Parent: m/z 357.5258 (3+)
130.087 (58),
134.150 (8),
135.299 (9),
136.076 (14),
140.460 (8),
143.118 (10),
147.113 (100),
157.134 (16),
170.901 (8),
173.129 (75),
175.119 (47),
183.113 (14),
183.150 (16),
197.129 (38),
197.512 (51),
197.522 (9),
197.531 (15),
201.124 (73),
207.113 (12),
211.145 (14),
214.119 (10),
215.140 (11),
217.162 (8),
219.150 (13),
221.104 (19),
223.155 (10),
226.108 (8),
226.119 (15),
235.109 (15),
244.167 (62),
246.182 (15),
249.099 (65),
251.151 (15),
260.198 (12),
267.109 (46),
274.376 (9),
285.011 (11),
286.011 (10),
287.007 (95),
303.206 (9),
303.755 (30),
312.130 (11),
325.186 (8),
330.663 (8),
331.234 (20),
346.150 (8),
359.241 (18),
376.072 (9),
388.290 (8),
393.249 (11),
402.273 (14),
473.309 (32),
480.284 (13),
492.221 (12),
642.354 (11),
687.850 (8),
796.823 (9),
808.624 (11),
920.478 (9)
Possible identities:
1. EHPQVSFVK (confidence 0.99)
Modified residues: none
Theoretical neutral mass: 1069.5556 Da
Error: -0.1 ppm
Share of listed intensity explained: 29%
Fragment assignments: 147.113: y1 | 246.182: y2 | 393.249: y3 | 197.129: y3 2+ | 480.284: y4 | 267.109: b2 | 492.221: b4 | 130.087: y1-NH3 | 249.099: b2-H2O | 346.150: b3-H2O | 330.663: b6-H2O 2+ | 325.186: int. PQV

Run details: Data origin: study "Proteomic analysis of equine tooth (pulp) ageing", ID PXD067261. This sample is of Equus caballus origin. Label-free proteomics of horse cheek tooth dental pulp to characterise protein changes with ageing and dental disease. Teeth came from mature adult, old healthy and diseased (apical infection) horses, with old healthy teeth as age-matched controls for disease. The sample: material: dental pulp of cheek tooth; extract: guanidine hydrochloride extract. The proteins were cleaved with trypsin. For these measurements the instrument was Q Exactive HF.